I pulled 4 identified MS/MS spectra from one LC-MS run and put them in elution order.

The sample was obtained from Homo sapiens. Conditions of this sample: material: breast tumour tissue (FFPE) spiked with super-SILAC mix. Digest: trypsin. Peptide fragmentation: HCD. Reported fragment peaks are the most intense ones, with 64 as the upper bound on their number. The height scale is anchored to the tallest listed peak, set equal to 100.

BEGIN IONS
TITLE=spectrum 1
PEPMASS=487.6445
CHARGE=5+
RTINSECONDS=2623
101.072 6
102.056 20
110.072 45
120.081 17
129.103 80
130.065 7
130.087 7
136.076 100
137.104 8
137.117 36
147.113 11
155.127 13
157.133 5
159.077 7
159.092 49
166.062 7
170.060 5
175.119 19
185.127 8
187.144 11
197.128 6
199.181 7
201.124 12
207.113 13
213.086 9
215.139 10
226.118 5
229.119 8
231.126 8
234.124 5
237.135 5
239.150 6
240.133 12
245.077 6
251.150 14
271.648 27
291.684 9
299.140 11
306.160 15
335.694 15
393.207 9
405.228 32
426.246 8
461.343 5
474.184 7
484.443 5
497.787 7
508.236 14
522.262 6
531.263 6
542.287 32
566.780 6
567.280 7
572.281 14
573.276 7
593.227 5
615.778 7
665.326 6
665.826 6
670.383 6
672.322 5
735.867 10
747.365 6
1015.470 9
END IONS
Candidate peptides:
- KQKELEDAYWKDDDKHVMR - 0.99
Interpreted peaks: 101.072 -> imm(Q), 102.056 -> imm(E), 110.072 -> imm(H), 136.076 -> imm(Y), 159.092 -> imm(W), 175.119 -> y1, 237.135 -> internal HV, 239.150 -> b2-H2O, 240.133 -> b2-NH3, 245.077 -> internal ED, 271.648 -> y4²⁺, 306.160 -> y2, 335.694 -> y5²⁺, 393.207 -> y6²⁺, 405.228 -> y3, 474.184 -> internal KDDD, 508.236 -> y8²⁺, 542.287 -> y4, 572.281 -> y9²⁺, 665.326 -> y10²⁺, 665.826 -> y10²⁺ iso1, 670.383 -> y5, 1015.470 -> y8

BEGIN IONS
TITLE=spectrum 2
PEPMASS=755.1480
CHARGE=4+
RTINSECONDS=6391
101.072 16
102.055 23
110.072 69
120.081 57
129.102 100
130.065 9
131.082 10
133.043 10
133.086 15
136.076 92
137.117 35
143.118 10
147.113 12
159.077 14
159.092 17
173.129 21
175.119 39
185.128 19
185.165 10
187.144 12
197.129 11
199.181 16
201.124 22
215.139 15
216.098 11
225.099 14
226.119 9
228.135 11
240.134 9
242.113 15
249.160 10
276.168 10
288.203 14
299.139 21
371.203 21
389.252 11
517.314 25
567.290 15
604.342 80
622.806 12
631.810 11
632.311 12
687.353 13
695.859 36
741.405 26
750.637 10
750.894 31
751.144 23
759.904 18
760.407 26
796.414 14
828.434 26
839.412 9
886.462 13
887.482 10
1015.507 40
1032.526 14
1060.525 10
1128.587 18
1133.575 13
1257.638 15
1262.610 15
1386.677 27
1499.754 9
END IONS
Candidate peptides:
- ASTLLRDEELEEIKKETGFSHSQITR - 0.99
Interpreted peaks: 101.072 -> imm(Q), 102.055 -> imm(E), 110.072 -> imm(H), 120.081 -> imm(F), 131.082 -> a2, 159.077 -> b2, 175.119 -> y1, 187.144 -> internal TL-CO, 197.129 -> internal TL-H2O, 215.139 -> internal TL, 216.098 -> internal SQ, 225.099 -> internal SH, 242.113 -> b3-H2O, 276.168 -> y2, 371.203 -> y6²⁺, 389.252 -> y3, 517.314 -> y4, 567.290 -> y10²⁺, 604.342 -> y5, 622.806 -> y11-H2O²⁺, 631.810 -> y11²⁺, 632.311 -> y11²⁺ iso1, 687.353 -> y12-NH3²⁺, 695.859 -> y12²⁺, 741.405 -> y6, 750.637 -> parent-H2O⁴⁺, 750.894 -> parent-NH3⁴⁺, 751.144 -> parent-NH3⁴⁺ iso1, 759.904 -> y13²⁺, 760.407 -> y13²⁺ iso1, 828.434 -> y7, 886.462 -> b8, 1015.507 -> b9, 1032.526 -> y9, 1128.587 -> b10, 1133.575 -> y10, 1257.638 -> b11, 1262.610 -> y11, 1386.677 -> b12, 1499.754 -> b13

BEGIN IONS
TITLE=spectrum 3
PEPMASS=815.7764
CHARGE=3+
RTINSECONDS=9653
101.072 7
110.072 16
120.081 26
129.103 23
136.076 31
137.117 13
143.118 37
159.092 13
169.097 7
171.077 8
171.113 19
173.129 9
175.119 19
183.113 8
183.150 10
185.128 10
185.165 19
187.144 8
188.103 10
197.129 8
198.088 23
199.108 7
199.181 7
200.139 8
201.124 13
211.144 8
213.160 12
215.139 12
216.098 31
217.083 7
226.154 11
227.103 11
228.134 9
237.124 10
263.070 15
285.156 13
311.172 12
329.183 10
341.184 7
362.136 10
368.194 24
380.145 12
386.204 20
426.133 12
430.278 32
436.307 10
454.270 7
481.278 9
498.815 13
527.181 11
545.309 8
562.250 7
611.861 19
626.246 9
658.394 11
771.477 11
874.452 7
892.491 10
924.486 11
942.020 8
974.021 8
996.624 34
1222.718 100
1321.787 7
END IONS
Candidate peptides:
- GINTLVTYDM[Oxidation]VPEPKIIDAALR - 0.99
Interpreted peaks: 136.076 -> imm(Y), 143.118 -> a2, 171.113 -> b2, 173.129 -> internal VT-CO, 175.119 -> y1, 183.113 -> internal VT-H2O, 185.128 -> internal AL, 185.165 -> internal LV-CO, 187.144 -> internal TL-CO, 188.103 -> internal NT-CO, 197.129 -> internal VP, 198.088 -> internal NT-H2O, 199.108 -> internal PE-CO, 200.139 -> internal IN-CO, 201.124 -> internal VT, 213.160 -> internal LV, 215.139 -> internal TL, 216.098 -> internal NT, 226.154 -> internal PK, 227.103 -> internal PE, 228.134 -> internal IN, 263.070 -> internal DM[Oxidation], 285.156 -> b3, 311.172 -> internal INT-H2O, 329.183 -> internal INT, 362.136 -> internal DM[Oxidation]V, 368.194 -> b4-H2O, 380.145 -> internal TYD, 386.204 -> b4, 426.133 -> internal YDM[Oxidation], 430.278 -> y4, 481.278 -> b5-H2O, 498.815 -> y9²⁺, 527.181 -> internal TYDM[Oxidation], 545.309 -> y5, 611.861 -> y11²⁺, 658.394 -> y6, 771.477 -> y7, 892.491 -> y16-CH4SO²⁺, 924.486 -> y16²⁺, 942.020 -> y17-CH4SO²⁺, 974.021 -> y17²⁺, 996.624 -> y9, 1222.718 -> y11, 1321.787 -> y12

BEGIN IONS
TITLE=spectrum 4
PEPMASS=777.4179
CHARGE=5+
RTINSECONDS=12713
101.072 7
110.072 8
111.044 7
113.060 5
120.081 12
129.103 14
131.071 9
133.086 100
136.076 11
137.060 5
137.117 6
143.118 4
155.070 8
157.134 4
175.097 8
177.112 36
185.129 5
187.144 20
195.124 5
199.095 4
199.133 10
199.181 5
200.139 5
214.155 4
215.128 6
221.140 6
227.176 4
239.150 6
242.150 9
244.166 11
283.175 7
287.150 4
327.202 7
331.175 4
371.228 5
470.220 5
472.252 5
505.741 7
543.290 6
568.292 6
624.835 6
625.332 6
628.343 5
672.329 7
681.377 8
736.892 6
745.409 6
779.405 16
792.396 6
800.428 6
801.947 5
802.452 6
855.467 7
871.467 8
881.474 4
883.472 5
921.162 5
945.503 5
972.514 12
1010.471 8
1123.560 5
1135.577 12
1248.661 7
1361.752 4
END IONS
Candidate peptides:
- TLSHPQQM[Oxidation]ALLDQTKTLAESALQLLYTAKEAGGNPK - 0.90
Interpreted peaks: 101.072 -> imm(Q), 110.072 -> imm(H), 129.103 -> y1-H2O, 136.076 -> imm(Y), 187.144 -> a2, 244.166 -> y2, 470.220 -> b8²⁺, 472.252 -> y5, 505.741 -> b9²⁺, 543.290 -> y6, 568.292 -> y11²⁺, 624.835 -> y12²⁺, 625.332 -> y12²⁺ iso1, 672.329 -> y7, 681.377 -> y13²⁺, 736.892 -> y14-NH3²⁺, 745.409 -> y14²⁺, 792.396 -> b7, 800.428 -> y8, 801.947 -> y15²⁺, 802.452 -> y15²⁺ iso1, 871.467 -> y9, 945.503 -> y18²⁺, 972.514 -> y10, 1010.471 -> b9, 1123.560 -> b10, 1135.577 -> y11, 1248.661 -> y12, 1361.752 -> y13